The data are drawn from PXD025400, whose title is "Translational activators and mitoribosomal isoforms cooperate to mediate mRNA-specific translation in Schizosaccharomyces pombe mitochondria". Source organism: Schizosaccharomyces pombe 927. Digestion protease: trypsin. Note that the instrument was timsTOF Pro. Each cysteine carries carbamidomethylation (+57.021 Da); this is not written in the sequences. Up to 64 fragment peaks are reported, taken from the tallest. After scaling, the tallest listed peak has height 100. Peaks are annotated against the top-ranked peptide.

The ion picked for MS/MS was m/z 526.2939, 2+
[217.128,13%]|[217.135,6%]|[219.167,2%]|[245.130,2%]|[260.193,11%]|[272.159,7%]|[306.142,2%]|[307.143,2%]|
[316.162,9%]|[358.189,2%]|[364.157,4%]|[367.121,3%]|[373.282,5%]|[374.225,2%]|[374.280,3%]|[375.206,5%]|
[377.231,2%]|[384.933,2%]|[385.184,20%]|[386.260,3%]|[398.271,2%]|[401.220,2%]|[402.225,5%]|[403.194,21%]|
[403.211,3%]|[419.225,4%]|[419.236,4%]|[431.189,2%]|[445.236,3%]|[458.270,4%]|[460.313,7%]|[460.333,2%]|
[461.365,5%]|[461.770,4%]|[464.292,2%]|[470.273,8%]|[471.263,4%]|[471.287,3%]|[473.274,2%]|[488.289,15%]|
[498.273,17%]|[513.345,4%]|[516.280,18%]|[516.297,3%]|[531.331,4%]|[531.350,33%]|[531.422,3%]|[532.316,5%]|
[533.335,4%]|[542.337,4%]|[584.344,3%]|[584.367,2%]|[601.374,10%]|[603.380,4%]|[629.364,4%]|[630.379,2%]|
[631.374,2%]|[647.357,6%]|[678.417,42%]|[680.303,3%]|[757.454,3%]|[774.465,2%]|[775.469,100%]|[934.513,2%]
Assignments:
ion	m/z
int(FP-CO)	217.135
int(FP)	245.130
y2	260.193
int(ASL)	272.159
int(FAS)	306.142
int(PFA)	316.162
y3	373.282
int(PFAS)	403.194
int(FASL)	419.225
y4	460.313
y8++	461.770
y5-H2O	513.345
int(PFASL)	516.280
y5	531.350
int(PFASLL)	629.364
y6	678.417
y7-H2O	757.454
y7	775.469
Proposed peptide: [+42.0106]-SFPFASLLK
Posterior probability: 99%
Modifications: acetylation on the N-terminus | Elemental formula: C52H78N10O13 | Calculated monoisotopic mass: 1050.5750 Da | Precursor mass error: -1.6 ppm | Protein match: Decaprenyl-diphosphate synthase subunit 2 (dlp1, O13851) | Observed mass: 1050.573 Da